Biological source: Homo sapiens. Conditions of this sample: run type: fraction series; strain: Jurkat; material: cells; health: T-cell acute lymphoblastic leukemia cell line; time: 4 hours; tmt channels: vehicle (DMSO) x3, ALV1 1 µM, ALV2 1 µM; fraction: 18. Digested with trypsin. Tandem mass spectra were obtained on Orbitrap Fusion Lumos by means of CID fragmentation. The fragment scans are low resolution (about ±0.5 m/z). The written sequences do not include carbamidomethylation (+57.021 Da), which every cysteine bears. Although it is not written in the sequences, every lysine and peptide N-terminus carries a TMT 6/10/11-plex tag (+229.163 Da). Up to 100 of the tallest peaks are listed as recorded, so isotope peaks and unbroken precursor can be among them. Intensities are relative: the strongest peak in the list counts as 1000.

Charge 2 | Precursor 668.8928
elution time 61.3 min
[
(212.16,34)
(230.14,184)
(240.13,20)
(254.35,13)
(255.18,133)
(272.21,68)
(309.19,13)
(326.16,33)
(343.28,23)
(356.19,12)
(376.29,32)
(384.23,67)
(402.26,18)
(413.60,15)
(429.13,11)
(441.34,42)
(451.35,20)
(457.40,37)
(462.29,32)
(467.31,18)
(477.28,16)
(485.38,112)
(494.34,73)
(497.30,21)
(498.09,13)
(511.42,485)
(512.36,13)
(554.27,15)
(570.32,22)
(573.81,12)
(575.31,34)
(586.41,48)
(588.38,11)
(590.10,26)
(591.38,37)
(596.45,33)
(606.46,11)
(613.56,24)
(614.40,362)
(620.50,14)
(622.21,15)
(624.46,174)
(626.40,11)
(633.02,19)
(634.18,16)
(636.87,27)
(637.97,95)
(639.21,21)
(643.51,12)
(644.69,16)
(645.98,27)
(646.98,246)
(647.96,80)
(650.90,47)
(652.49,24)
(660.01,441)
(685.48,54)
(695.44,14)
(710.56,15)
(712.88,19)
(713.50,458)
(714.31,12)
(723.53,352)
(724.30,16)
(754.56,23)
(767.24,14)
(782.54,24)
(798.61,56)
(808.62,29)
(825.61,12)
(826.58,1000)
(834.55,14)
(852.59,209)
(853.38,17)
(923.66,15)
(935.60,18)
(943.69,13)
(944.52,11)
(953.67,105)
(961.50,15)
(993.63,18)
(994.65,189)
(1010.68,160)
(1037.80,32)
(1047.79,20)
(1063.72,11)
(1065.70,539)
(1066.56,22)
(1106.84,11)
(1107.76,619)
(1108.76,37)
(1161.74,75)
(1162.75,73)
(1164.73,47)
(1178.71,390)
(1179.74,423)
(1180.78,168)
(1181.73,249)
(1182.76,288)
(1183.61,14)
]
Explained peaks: 826.58 = b6, 1065.70 = b9, 511.42 = y5, 713.50 = b5, 660.01 = p-H2O 2+, 614.40 = b4, 723.53 = y7, 852.59 = y8, 994.65 = b8, 624.46 = y6, 1010.68 = y10, 255.18 = y2-NH3, 485.38 = b3, 953.67 = y9, 494.34 = y5-NH3, 1162.75 = b10, 272.21 = y2, 384.23 = b2, 798.61 = a6, 685.48 = a5, 586.41 = a4, 457.40 = a3, 596.45 = b4-H2O, 1037.80 = a9, 808.62 = b6-H2O, 343.28 = y3, 1066.56 = b9 M+1, 512.36 = y5 M+1, 714.31 = b5 M+1
Suggested sequence: PGTEVIPAAPR - confident
Mods: only the fixed ones; Molecular formula: C57[13C]4H102N15[15N]O17; Calculated monoisotopic mass: 1335.7713 Da; Precursor mass error: -0.2 ppm; Backbone bonds with an ion: 9 of 10; Organism: Homo sapiens; Precursor neutral mass: 1335.771 Da; Stretches of unproven order: P7-A8